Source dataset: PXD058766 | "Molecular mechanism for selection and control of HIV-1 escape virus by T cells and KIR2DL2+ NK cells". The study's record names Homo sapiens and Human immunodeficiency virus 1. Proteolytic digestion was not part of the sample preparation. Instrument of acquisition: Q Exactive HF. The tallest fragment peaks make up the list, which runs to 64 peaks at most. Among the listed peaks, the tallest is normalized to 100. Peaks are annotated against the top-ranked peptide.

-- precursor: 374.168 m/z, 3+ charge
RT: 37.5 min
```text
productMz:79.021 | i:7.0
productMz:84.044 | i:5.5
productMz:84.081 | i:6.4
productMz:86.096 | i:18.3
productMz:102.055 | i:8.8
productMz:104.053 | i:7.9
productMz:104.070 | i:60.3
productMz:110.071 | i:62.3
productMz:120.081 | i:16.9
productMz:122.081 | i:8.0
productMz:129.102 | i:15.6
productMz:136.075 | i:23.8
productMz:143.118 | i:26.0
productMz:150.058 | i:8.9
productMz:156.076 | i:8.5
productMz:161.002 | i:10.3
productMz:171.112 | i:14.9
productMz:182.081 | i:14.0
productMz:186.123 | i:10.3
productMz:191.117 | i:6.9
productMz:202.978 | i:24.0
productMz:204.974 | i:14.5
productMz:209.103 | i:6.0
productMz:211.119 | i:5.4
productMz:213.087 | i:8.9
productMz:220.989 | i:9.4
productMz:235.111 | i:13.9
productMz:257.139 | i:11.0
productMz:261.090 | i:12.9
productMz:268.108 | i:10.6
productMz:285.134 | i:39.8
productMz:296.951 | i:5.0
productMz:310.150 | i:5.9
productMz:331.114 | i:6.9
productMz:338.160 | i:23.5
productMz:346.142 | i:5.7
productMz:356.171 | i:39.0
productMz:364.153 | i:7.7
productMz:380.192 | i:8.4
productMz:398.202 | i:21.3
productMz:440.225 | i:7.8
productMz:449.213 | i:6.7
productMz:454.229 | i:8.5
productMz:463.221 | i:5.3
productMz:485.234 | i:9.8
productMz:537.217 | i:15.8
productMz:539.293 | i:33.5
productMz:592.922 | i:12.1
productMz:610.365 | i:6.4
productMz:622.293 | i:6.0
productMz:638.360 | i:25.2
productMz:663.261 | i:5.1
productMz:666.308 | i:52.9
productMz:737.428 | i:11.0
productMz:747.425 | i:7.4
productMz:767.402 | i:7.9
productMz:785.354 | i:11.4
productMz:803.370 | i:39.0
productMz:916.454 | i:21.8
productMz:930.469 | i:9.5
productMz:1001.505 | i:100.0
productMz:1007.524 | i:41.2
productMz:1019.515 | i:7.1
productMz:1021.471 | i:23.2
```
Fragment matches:
ion	m/z
y1	156.076
b3	310.150
immonium M	104.053
immonium H	110.071
immonium F	120.081
immonium Y	136.075
Best match: TAHFPYM[+15.9949]TH (confidence 0.75)
Precursor neutral mass: 1119.482 Da